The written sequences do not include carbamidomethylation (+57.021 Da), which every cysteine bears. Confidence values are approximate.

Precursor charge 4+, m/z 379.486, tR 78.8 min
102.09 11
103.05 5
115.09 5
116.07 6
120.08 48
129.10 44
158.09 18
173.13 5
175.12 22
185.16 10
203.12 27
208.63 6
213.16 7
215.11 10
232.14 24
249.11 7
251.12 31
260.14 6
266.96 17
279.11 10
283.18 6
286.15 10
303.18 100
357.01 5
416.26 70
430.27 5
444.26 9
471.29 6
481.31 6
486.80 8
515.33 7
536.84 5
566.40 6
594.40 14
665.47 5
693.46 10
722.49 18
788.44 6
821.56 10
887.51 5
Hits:
  FMKPGKVVLVLAGR	99%
Theoretical neutral mass: 1513.9167 Da
Cleavages seen: 8 of 13
Source protein: Large ribosomal subunit protein eL27 (RPL27, P61353)
Location: 4-17
Identified fragments:
102.09 11 (?)
103.05 5 (?)
115.09 5 (?)
116.07 6 (?)
120.08 48 (imm F)
129.10 44 (?)
158.09 18 (y1-NH3+)
173.13 5 (?)
175.12 22 (y1+)
185.16 10 (int(VL-CO))
203.12 27 (?)
208.63 6 (y4++)
213.16 7 (int(VL))
215.11 10 (y2-NH3+)
232.14 24 (y2+)
249.11 7 (?)
251.12 31 (a2+)
260.14 6 (int(MK))
266.96 17 (?)
279.11 10 (b2+)
283.18 6 (int(KPG))
286.15 10 (y3-NH3+)
303.18 100 (y3+)
357.01 5 (?)
416.26 70 (y4+)
430.27 5 (?)
444.26 9 (b8++)
471.29 6 (?)
481.31 6 (int(PGKVV))
486.80 8 (?)
515.33 7 (y5+)
536.84 5 (?)
566.40 6 (?)
594.40 14 (int(PGKVVL))
665.47 5 (?)
693.46 10 (?)
722.49 18 (?)
788.44 6 (b7+)
821.56 10 (?)
887.51 5 (b8+)

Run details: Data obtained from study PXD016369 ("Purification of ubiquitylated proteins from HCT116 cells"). Derived from Homo sapiens. Recorded for this sample: strain: HCT116; material: cells; health: colon carcinoma; treatment: untreated; dose: 0 M; time: 0 min; extract: di-Gly peptide enrichment of TUBE-captured ubiquitylated proteins. The sample was digested using trypsin. The experiment used Q Exactive as its mass spectrometer.